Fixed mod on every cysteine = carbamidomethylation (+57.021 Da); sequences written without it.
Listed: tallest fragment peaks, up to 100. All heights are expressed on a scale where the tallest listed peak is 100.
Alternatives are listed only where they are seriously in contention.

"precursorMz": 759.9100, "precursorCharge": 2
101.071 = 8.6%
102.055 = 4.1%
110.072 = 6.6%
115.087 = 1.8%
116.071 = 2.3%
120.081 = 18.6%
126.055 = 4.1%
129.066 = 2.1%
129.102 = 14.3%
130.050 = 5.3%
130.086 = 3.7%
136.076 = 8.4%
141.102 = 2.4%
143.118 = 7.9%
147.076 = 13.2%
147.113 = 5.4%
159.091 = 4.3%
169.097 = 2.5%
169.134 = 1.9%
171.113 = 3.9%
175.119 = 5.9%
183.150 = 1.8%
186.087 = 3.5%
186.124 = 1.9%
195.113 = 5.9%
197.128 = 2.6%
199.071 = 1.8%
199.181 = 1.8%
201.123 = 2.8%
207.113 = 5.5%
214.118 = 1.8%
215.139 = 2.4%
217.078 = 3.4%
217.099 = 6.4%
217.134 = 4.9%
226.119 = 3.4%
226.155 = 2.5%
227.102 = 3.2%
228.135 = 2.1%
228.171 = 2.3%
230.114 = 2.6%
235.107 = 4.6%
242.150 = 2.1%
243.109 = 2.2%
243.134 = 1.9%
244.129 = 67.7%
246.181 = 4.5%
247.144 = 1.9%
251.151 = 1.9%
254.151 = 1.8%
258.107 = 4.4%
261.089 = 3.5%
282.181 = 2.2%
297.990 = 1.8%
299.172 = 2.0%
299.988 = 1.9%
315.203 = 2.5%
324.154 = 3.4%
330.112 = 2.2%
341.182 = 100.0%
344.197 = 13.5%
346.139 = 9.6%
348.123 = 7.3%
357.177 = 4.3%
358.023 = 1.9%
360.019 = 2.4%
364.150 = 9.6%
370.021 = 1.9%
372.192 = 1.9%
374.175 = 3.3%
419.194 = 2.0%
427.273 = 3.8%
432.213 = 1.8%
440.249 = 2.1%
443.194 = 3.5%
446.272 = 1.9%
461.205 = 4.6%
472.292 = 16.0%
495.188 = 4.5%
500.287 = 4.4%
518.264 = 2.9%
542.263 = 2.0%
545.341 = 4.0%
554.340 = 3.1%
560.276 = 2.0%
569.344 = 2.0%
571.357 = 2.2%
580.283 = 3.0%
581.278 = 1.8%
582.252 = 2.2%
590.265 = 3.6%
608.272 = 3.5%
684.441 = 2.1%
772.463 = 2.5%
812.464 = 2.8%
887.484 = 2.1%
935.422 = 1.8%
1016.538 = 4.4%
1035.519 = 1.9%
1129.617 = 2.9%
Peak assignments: y1 +Q = 147.076, y2 +P = 244.129, y3 +P = 341.182, y4 +V = 440.249, y7 +KPF = 812.464, b2 +FS = 235.107, b3 +E = 364.150, b4 +M = 495.188, b5 +L = 608.272, y1-H2O = 129.066, y1-NH3 = 130.050, y2-H2O = 226.119, y2-NH3 = 227.102, y3-NH3 = 324.154, b2-H2O = 217.099, b3-H2O = 346.139, b5-H2O = 590.265, a2 = 207.113, internal VP-CO = 169.134, internal PP = 195.113, internal VP = 197.128, internal KP = 226.155, internal VK = 228.171, internal FV = 247.144, internal EM = 261.089, internal SEM-H2O = 330.112, internal MLV = 344.197, internal SEM = 348.123, internal EML = 374.175, internal SEML = 461.205, internal MLVK = 472.292, imm Q = 101.071, imm E = 102.055, imm F = 120.081
Suggested sequence: FSEMLVKPFVPPQ, 0.90
PTMs: none; Molecular formula: C73H111N15O18S; Share of listed intensity explained: 63%; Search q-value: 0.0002; Organism: Neurospora crassa; Measured neutral mass: 1517.805 Da

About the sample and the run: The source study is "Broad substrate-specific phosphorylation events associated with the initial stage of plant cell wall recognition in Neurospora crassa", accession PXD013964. Sample from Neurospora crassa. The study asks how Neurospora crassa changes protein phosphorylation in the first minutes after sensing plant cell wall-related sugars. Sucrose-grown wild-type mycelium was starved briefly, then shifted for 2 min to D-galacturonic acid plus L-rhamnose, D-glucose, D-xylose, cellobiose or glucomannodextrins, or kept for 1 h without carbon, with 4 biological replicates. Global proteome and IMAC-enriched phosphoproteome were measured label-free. Conditions of this sample: strain: FGSC 2489; genotype: wild type; medium: Vogel's salts, pre-grown on 2% sucrose; treatment: glucomannodextrins; dose: 2 mM; time: 2 minute. Digest: trypsin. The peptides were measured on Q Exactive.